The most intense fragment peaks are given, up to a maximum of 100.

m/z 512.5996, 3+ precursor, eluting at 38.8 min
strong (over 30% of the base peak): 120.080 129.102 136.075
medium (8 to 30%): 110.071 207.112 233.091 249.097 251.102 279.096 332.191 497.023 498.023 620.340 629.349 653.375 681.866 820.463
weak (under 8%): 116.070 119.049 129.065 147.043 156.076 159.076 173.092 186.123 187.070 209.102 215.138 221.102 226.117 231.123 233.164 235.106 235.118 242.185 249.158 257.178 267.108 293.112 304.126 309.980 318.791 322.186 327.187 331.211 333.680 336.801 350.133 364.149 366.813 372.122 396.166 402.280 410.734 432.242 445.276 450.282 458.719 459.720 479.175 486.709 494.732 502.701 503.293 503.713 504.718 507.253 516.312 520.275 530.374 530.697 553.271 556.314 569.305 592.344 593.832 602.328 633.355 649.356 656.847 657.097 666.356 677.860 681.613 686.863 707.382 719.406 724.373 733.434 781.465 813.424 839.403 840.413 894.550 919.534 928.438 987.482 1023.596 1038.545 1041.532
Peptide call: YDAYELKHALKGAG (almost certain, 99%)
Mods: none; Elemental formula: C70H106N18O21; Calculated monoisotopic mass: 1534.7780 Da; Bond coverage: 10 of 13; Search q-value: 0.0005; Measured neutral mass: 1534.777 Da; Residues the ladder does not order: K11-G14
Fragment matches: Imm-Y at 136.08 | Imm-H at 110.07 | b2 at 279.10 | a2 at 251.10 | y12-H2O++ at 620.34 | y4 at 332.19 | y7 at 653.38 | y12++ at 629.35 | y13++ at 686.86 | y11++ at 593.83 | b3 at 350.13 | y6 at 516.31 | y8 at 781.47 | int(AYE) at 364.15 | int(LKHA) at 450.28 | y5 at 445.28 | y2-H2O at 129.07 | y10 at 1023.60 | int(DAYE) at 479.18 | y9 at 894.55 | y7++ at 327.19 | y10-H2O++ at 503.29 | y13-H2O++ at 677.86 | int(HAL) at 322.19

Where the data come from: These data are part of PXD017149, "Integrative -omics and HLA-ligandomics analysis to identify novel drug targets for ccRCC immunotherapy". Sample: Homo sapiens. HLA ligandomics of clear cell renal cell carcinoma tumors, paired non-tumor kidney tissue and benign tissues was used to find tumor-exclusive HLA-presented peptides. These were intersected with ccRCC-enriched pathway genes from transcriptomics to propose immunotherapy targets. The peptides were measured without protease digestion. The peptide ions were fragmented by HCD; the mass spectrometer was LTQ Orbitrap.